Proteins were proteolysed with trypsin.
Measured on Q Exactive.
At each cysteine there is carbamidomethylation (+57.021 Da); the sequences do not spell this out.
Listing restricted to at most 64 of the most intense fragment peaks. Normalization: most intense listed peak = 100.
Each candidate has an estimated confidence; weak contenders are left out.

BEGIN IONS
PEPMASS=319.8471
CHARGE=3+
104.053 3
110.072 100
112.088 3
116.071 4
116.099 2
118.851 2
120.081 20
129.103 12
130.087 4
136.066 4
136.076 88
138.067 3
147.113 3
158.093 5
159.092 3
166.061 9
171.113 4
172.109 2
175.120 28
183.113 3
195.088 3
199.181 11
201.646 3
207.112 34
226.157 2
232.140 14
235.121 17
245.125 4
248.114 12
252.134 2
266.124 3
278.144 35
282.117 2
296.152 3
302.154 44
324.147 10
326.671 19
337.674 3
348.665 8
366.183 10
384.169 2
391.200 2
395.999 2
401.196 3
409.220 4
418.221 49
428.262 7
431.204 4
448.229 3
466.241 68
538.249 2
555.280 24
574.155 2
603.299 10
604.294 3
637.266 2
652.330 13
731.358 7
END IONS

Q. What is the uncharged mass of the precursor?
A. Neutral mass = 3 × (m/z − 1.00728) = 956.519 Da.

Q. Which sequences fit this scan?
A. {"LIGAHGFSR": "99%"}

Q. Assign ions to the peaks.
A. imm. H = 110.072, imm. R-NH3 = 112.088, imm. F = 120.081, y1-NH3 = 158.093, int(IG) = 171.113, y1 = 175.120, int(HG) = 195.088, a2 = 199.181, y2-NH3 = 245.125, int(GAH) = 266.124, y5++ = 302.154, y6++ = 337.674, y7++ = 366.183, y3 = 409.220, y4-H2O = 448.229, y4 = 466.241, y5 = 603.299, y7 = 731.358

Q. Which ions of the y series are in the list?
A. y1, y3, y4, y5, y6 and y7.

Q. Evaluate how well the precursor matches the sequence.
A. We calculate m/z 319.8470, so the error is +0.3 ppm.

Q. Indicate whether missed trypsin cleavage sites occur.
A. None present.